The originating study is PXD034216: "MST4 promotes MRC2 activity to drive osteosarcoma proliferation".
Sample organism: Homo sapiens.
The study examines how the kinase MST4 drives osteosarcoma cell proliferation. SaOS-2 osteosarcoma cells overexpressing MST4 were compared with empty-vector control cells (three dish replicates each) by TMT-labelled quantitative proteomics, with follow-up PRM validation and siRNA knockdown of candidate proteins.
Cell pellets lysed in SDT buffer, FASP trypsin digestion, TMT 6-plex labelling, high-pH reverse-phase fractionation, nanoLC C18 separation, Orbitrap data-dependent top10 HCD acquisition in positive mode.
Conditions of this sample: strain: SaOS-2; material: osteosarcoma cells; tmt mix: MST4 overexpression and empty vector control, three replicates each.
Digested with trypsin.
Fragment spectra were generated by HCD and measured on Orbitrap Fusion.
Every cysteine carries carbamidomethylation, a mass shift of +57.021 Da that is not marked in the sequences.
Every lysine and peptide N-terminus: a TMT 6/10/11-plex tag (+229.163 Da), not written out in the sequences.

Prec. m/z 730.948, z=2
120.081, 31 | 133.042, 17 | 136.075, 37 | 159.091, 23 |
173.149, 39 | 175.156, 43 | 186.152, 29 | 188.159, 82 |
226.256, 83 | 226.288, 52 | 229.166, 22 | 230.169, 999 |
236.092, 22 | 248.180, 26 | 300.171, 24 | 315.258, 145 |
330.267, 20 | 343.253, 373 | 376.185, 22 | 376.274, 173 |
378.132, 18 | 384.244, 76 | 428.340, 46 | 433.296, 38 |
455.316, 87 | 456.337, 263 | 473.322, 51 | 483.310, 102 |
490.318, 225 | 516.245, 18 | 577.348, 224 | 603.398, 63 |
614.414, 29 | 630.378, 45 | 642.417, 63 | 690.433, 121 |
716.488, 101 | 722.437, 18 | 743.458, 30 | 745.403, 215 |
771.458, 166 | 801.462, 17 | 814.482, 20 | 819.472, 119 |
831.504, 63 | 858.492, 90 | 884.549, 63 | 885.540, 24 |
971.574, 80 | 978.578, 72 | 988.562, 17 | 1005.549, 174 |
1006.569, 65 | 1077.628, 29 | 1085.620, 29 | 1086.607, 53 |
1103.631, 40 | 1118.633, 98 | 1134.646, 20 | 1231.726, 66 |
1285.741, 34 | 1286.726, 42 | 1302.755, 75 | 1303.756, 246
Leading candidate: LIWEISGGK
Estimated probability: 99%
Alternatives: nothing close
Molecular formula: C63[13C]8H115N13[15N]2O17; Explained intensity: 61%; Bonds covered: 8 of 8; Observed mass: 1459.881 Da
Interpreted peaks: 230.17 [whole tag], 343.25 [b1], 456.34 [b2], 490.32 [y3], 577.35 [y4], 1005.55 [y7], 376.27 [y1], 771.46 [b4], 315.26 [a1], 690.43 [y5], 819.47 [y6], 1118.63 [y8], 971.57 [b6], 642.42 [b3], 884.55 [b5], 428.34 [a2], 433.30 [y2], 743.46 [a4], 614.41 [a3], 1085.62 [b8], 300.17 [internal IW], 159.09 [imm W], 516.25 [internal WEIS], 722.44 [prec-NH3^2+], 801.46 [y6-H2O]